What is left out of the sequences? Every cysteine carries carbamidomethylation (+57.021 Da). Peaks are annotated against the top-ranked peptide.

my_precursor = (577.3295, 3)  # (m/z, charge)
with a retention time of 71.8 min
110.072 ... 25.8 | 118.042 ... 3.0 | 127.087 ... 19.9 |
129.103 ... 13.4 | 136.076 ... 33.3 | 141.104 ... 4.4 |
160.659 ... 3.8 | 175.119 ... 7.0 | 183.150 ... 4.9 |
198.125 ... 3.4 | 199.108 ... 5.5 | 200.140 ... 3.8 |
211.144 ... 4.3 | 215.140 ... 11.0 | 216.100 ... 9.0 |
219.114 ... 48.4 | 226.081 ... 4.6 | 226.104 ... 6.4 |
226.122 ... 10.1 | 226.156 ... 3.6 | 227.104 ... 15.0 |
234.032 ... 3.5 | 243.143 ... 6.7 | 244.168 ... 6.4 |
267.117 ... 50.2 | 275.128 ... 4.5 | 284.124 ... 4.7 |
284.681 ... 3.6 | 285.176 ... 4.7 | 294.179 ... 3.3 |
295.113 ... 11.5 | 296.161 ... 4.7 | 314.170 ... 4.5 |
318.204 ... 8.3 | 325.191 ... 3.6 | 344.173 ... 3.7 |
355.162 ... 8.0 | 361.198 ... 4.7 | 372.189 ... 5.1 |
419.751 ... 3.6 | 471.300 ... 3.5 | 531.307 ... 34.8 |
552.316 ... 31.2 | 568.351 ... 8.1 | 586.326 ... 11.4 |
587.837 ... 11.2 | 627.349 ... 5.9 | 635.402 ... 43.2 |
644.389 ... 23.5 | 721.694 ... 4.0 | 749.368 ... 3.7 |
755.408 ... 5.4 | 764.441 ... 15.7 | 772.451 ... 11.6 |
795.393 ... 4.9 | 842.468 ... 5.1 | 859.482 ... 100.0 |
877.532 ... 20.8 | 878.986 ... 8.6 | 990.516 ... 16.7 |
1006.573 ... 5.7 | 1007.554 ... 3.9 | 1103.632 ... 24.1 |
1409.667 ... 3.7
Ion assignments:
mz,ion
175.12,y1
635.40,y5
318.20,y5^2
764.44,y6
877.53,y7
1006.57,y8
1103.63,y9
552.32,y9^2
587.84,y10^2
243.14,b2
372.19,b3
627.35,b6
226.12,b2-NH3
355.16,b3-NH3
296.16,int. EIA-H2O
314.17,int. EIA
110.07,Imm-H
Candidate peptides:
1. AK[Carbamyl]EIAAPELEPLHLR (65%)
2. [Carbamyl]-AKEIAAPELEPLHLR (20%)
From protein: Titin (TTN, A0ABM5EUM0)
Taxon: Pogona vitticeps
Neutral mass: 1728.967 Da

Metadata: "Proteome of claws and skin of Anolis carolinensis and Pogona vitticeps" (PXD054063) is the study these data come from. The study's record names Anolis carolinensis and Pogona vitticeps. Conditions of this sample: material: back skin. Protein digestion was performed with trypsin. The fragmentation method was HCD, and the measurements were made on Orbitrap Exploris 480.